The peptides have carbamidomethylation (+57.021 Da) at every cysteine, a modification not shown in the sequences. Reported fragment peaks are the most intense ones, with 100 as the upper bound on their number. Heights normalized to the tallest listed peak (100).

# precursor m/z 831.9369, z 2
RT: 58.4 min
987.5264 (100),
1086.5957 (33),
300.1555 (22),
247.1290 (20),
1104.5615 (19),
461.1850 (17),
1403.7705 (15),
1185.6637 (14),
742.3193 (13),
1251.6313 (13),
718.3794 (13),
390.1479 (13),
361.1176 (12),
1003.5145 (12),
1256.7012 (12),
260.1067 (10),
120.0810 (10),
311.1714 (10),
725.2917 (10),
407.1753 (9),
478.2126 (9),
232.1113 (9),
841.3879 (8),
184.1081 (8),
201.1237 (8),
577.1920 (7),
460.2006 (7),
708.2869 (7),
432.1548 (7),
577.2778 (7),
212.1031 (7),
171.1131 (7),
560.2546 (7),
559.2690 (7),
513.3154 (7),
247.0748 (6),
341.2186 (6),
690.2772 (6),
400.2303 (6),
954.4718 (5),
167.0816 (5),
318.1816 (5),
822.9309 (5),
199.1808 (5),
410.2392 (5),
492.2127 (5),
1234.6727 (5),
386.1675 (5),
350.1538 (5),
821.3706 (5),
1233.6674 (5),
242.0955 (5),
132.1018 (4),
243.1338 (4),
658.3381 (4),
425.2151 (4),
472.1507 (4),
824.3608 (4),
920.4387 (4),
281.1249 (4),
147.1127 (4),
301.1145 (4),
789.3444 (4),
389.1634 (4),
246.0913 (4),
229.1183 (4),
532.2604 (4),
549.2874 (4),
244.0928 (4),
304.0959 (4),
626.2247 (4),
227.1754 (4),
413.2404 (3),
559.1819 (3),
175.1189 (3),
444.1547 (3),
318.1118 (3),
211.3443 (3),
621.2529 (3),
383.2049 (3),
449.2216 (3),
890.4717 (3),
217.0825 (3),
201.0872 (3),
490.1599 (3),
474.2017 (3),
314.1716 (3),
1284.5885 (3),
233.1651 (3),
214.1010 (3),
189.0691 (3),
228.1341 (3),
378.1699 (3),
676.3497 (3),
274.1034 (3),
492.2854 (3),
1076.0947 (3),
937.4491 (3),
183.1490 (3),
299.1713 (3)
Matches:
1. QMFAVVPFTELPQR (0.99)
PTMs: none | Formula: C77H119N19O20S | Monoisotopic mass: 1661.8599 Da | Mass error: -0.4 ppm | Share of listed intensity explained: 48% | Backbone bonds with an ion: 9 of 13 | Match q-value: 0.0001 | Protein match: Slr1150 protein (slr1150, P73279) | Position in protein: 49-62
Fragment ions: 120.0810 [immonium F]; 175.1189 [y1]; 232.1113 [a2]; 242.0955 [b2-H2O]; 243.1338 [internal-EL]; 260.1067 [b2]; 318.1816 [internal-FAV]; 350.1538 [internal-MFA]; 383.2049 [y3-NH3]; 389.1634 [b3-H2O]; 390.1479 [b3-NH3]; 400.2303 [y3]; 407.1753 [b3]; 449.2216 [internal-MFAV]; 460.2006 [b4-H2O]; 461.1850 [b4-NH3]; 478.2126 [b4]; 513.3154 [y4]; 549.2874 [a5]; 559.2690 [b5-H2O]; 560.2546 [b5-NH3]; 577.2778 [b5]; 658.3381 [b6-H2O]; 676.3497 [b6]; 822.9309 [prec-H2O++]; 890.4717 [y7]; 987.5264 [y8]; 1003.5145 [b9-H2O]; 1086.5957 [y9]; 1185.6637 [y10]; 1256.7012 [y11]; 1403.7705 [y12]
Further peaks fit a co-eluting peptide: LGELFTGDLPETMIK, 2+, precursor 832.43. Ions: 147.1127 [y1]; 171.1131 [b2]; 300.1555 [b3]; 413.2404 [b4]; 492.2854 [y4]; 718.3794 [b7]; 1104.5615 [y10]; 1251.6313 [y11]

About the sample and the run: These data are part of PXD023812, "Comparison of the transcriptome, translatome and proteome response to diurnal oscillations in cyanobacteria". Organism of origin: Synechocystis sp. PCC 6803 substr. GT-I. Experimental condition: strain: PCC 6803 substrain GT-I; material: cells; medium: BG-11; setting: turbidostat photobioreactor, artificial day-night light regime, 7% CO2. Cleaved with trypsin. Instrument used: Q Exactive HF. Fragmentation used: HCD.